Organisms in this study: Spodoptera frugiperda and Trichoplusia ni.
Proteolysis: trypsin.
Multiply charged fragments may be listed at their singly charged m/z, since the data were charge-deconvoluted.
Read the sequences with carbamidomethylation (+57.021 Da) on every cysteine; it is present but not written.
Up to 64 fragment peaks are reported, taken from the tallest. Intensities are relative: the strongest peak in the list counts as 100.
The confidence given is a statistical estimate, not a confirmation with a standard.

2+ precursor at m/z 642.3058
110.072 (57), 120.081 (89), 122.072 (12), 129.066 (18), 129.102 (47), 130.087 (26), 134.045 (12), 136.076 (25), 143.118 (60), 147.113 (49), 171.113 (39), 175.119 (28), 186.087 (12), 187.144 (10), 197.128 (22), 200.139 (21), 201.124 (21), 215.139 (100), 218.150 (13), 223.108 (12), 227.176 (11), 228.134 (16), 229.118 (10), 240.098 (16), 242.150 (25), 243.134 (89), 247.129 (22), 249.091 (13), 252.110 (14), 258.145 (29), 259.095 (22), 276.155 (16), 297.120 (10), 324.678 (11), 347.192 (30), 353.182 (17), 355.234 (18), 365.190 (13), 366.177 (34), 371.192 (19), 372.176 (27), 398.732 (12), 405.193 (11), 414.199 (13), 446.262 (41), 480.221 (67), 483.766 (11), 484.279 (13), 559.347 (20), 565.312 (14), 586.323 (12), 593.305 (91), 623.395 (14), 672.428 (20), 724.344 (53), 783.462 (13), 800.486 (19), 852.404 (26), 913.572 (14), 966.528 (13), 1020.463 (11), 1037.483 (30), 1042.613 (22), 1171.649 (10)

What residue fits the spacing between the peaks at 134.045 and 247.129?
Gap: 113.084 | Match: leucine or isoleucine (L/I) | Residue mass: 113.084

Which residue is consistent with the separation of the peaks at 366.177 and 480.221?
Spacing 114.044 -> asparagine (N), residue mass 114.043.

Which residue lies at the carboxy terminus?
D, aspartate.

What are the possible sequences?
- DLHNLMQQGLD | 0.99

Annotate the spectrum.
110.072 = H immonium, 134.045 = y1, 201.124 = a2, 229.118 = b2, 247.129 = y2, 365.190 = internal LHN, 366.177 = b3, 414.199 = y4-H2O, 480.221 = b4, 565.312 = a5, 593.305 = b5, 724.344 = b6, 852.404 = b7, 1020.463 = b9-NH3, 1037.483 = b9

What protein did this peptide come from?
Katanin p80 WD40 repeat-containing subunit B1 (LOC118273385, A0A9R0DMX9, Spodoptera frugiperda), residues 782 to 792 (not unique: other genes encoding it, 1).